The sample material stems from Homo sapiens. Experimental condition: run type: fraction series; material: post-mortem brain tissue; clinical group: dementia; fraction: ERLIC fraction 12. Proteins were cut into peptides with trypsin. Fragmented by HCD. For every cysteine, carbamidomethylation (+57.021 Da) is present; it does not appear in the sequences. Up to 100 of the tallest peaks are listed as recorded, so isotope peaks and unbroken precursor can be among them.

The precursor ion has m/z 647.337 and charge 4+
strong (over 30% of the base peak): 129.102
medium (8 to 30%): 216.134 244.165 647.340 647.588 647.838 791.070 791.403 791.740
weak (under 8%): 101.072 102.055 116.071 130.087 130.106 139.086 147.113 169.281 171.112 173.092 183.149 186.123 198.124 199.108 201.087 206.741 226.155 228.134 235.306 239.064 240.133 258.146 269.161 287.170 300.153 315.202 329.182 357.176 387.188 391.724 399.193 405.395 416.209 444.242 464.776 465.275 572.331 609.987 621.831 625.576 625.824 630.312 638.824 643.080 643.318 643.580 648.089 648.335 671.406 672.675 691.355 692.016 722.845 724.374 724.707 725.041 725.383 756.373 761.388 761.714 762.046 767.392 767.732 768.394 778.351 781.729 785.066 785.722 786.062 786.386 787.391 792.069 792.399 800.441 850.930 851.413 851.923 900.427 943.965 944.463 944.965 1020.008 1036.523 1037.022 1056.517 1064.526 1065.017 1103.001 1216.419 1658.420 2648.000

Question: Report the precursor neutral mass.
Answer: 2585.319 Da, where the mass equals 4 times (m/z − 1.00728).

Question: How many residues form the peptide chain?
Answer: It contains 23 residues.

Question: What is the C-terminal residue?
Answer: K (lysine).

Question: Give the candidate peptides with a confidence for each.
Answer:
1. SKAEVGKGEQKEEEEKEVKEAPK [secure]

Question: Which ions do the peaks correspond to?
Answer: 147.113 y1+ +K, 244.165 y2+ +P, 315.202 y3+ +A, 444.242 y4+ +E, 572.331 y5+ +K, 671.406 y6+ +V, 800.441 y7+ +E, 464.776 y8++ +K, 850.930 y14++, 943.965 y16++ +GE, 1036.523 y18++ +GK, 691.355 y18+++, 724.374 y19+++ +V, 767.392 y20+++ +E, 791.070 y21+++ +A, 625.576 y22++++ +K, 216.134 b2+ +SK, 287.170 b3+ +A, 416.209 b4+ +E, 258.146 b5++ +V, 781.729 b21+++, 129.102 y1-H2O+, 130.087 y1-NH3+, 226.155 y2-H2O+, 391.724 y7-H2O++, 198.124 b2-H2O+, 199.108 b2-NH3+, 269.161 b3-H2O+, 399.193 b4-NH3+, 756.373 b14-H2O++, 643.080 precursor-NH3++++, 647.340 precursor++++, 300.153 internal-AEV, 329.182 internal-KAE, 357.176 internal-AEVG, 387.188 internal-KEE, 101.072 Imm-Q, 102.055 Imm-E, 130.106 y1-H2O+ M+1, 465.275 y8++ M+1, 625.824 y22++++ M+1, 647.588 precursor++++ M+1, 647.838 precursor++++ M+2, 648.089 precursor++++ M+3, 724.707 y19+++ M+1, 725.041 y19+++ M+2, 767.732 y20+++ M+1, 791.403 y21+++ M+1, 791.740 y21+++ M+2, 792.069 y21+++ M+3, 944.463 y16++ M+1, 944.965 y16++ M+2, 1037.022 y18++ M+1